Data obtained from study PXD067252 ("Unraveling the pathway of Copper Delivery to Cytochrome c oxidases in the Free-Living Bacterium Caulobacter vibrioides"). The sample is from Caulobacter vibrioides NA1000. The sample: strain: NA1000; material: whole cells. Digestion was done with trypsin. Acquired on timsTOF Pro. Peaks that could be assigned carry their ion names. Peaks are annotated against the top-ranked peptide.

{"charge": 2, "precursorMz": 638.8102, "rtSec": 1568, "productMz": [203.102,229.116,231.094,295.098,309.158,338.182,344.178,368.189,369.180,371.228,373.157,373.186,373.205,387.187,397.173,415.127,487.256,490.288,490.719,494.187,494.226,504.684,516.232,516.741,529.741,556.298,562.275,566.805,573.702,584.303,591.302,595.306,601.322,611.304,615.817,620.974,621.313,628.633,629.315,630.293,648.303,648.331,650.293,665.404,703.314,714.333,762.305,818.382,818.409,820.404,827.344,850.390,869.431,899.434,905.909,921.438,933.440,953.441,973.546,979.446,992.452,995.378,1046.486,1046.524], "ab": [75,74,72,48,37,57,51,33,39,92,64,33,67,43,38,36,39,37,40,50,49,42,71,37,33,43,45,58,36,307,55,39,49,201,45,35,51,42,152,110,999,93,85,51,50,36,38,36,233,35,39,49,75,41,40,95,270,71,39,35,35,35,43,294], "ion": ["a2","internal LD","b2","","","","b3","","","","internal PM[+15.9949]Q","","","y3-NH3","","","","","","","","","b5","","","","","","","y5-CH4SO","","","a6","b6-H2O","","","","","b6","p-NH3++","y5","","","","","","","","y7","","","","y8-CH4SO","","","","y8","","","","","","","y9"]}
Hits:
  TELDGLPM[+15.9949]QEK - 99%
Modifications: oxidation on M8; Elemental formula: C53H89N13O21S; Calculated monoisotopic mass: 1275.6017 Da; Intensity explained: 59%; Observed mass: 1275.606 Da